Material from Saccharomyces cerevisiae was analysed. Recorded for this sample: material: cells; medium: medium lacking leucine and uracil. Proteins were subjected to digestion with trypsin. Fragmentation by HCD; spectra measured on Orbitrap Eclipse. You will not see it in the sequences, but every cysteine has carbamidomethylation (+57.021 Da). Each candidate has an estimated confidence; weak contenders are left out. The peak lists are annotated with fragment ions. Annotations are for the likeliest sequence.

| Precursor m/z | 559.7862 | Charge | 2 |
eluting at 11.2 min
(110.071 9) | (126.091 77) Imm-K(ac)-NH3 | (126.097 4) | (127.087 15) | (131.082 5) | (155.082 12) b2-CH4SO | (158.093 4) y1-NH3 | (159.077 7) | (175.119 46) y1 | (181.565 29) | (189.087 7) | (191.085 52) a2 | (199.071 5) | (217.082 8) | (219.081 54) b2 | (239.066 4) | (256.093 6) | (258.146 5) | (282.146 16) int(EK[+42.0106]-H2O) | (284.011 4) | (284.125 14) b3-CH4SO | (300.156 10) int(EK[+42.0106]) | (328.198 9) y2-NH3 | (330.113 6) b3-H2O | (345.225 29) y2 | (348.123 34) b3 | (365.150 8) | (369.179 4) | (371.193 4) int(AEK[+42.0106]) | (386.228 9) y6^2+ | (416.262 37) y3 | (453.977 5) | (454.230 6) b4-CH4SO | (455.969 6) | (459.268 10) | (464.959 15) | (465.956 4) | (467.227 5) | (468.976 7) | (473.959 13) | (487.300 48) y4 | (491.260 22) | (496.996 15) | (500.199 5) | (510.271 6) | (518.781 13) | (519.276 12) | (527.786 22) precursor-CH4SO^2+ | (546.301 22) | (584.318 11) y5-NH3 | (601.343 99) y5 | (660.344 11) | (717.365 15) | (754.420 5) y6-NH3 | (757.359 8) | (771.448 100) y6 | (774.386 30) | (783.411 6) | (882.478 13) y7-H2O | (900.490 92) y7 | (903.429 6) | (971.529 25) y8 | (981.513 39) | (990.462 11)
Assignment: M[+15.9949]AEK[+42.0106]NAAK[+42.0106]R
Match confidence: 90%
Molecular formula: C45H79N15O16S | Precursor mass error: +2.5 ppm | Share of listed intensity explained: 67% | Backbone bonds with an ion: 8 of 8 | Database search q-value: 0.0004 | Protein match: Nucleolar protein 4 (NOP4, P37838) | Residues: 390-398 | Species: Saccharomyces cerevisiae | Precursor neutral mass: 1117.558 Da | Order not shown by the fragments: none